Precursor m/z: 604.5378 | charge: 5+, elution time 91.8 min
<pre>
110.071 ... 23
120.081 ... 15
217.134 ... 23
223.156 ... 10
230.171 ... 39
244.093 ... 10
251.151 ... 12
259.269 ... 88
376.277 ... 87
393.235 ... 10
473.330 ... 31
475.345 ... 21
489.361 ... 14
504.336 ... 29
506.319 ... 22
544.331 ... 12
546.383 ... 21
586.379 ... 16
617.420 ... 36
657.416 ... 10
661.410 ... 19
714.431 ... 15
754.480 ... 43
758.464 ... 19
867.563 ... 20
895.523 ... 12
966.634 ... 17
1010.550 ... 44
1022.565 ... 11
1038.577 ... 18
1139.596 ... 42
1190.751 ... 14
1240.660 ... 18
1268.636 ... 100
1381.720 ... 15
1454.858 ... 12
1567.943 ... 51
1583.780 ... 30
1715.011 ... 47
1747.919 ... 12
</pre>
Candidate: K(+229.16)GELTHDEEISDLDQIVLHLQK(+229.16)
Confidence in the match: 90%
Competing matches: (+229.16)-KGELTHDEEISDLDQIVLHLQK(+229.16) (confidence 10%)
Intensity explained: 57%
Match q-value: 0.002
Protein match: Uncharacterized protein YmzB (ymzB, O31786)
Residues: 24-45
Taxon: Bacillus subtilis
Neutral mass: 3017.653 Da
Order not fixed by the main ion series: K1-E3, S11-D12, L13-I16
Ions assigned, assuming the first:
* 110.071 = imm H
* 223.156 = internal-LH-CO
* 230.171 = cleaved tag
* 244.093 = internal-DQ
* 251.151 = internal-LH
* 376.277 = y1+
* 504.336 = y2+
* 544.331 = b3+
* 617.420 = y3+
* 657.416 = b4+
* 754.480 = y4+
* 758.464 = b5+
* 867.563 = y5+
* 895.523 = b6+
* 966.634 = y6+
* 1010.550 = b7+
* 1139.596 = b8+
* 1190.751 = y8-NH3+
* 1268.636 = b9+
* 1381.720 = b10+
* 1583.780 = b12+

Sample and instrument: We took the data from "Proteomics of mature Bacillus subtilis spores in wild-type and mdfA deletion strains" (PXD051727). The specimen is from Bacillus subtilis PY79. Sample details: strain: PY79; material: mature spores; extract: high pH reversed-phase peptide fraction; fraction: 3. Digested with trypsin. Spectrometer: Orbitrap Fusion.